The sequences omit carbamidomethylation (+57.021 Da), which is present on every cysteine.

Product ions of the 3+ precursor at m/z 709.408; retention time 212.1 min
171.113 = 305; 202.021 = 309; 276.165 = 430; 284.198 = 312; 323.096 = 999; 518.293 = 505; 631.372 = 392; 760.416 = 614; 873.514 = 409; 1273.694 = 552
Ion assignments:
276.165 y2 +TR
518.293 y4 +LE
631.372 y5 +L
760.416 y6 +E
873.514 y7 +L
1273.694 y11
171.113 b2 +VA
284.198 b3 +I
Suggested sequence: VAILGATGAVGTELLELLETR, 0.90
Matched intensity: 73%
Bonds covered: 8 of 20
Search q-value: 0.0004
Precursor neutral mass: 2125.202 Da
Order not shown by the fragments: V1-A2, L4-V10, G11-L14, L18-E19, T20-R21

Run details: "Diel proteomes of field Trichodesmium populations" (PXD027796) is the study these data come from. Sample conditions: organism: Trichodesmium; material: colonies of mixed morphology; setting: open ocean surface, subtropical Atlantic; extract: SDS protein extract, tryptic digest. Digestion of the proteins employed trypsin. Acquisition instrument: Q Exactive HF.